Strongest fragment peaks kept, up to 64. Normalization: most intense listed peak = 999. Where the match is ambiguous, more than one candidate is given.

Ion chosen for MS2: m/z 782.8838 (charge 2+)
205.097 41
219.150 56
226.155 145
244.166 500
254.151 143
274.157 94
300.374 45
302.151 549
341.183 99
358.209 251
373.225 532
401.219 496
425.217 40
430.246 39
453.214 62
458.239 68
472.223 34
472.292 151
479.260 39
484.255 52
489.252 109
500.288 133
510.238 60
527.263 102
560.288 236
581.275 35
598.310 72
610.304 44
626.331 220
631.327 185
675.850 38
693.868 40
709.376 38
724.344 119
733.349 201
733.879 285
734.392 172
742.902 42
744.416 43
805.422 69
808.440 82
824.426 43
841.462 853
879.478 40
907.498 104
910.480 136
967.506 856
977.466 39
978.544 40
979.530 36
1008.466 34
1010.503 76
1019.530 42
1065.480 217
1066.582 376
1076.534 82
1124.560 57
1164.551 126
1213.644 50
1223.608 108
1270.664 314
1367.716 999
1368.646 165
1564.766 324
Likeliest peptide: VPGFVGS(ph)PLAAMNPK
Certainty: firm, 99%
Could also be: -
Modifications: phosphorylation on S7
Precursor mass error: +0.6 ppm
Bonds covered: 13 of 14
From protein: Protein PAT1 homolog 1 (PATL1, Q86TB9)
Residues: 285-299
Taxon: Homo sapiens
Observed mass: 1563.753 Da
Order taken from the database: P14-K15
Peaks accounted for: internal GF 205.097; a3 226.155; y2 244.166; b3 254.151; internal PGF 302.151; y3-NH3 341.183; y3 358.209; a4 373.225; b4 401.219; internal PGFVG 458.239; y4-NH3 472.223; a5 472.292; y10-H3PO4++ 484.255; y4 489.252; b5 500.288; y5 560.288; b7-H3PO4 626.331; y6 631.327; y14-H2O++ 724.344; y14++ 733.349; y7 744.416; y8-NH3 824.426; y8 841.462; b10-H3PO4 907.498; y9-H3PO4 910.480; y10-H3PO4 967.506; b11-H3PO4 978.544; y9 1008.466; y10 1065.480; y11-H3PO4 1066.582; b11 1076.534; y11 1164.551; y12-H3PO4 1213.644; y13-H3PO4 1270.664; y14-H3PO4 1367.716; y13 1368.646; prec 1564.766

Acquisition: This sample is of Homo sapiens origin. Proteins were digested with trypsin. Spectra from Q Exactive HF-X. Peaks come from MaxQuant's processed lists, in which most multiply charged fragments are given as 1+.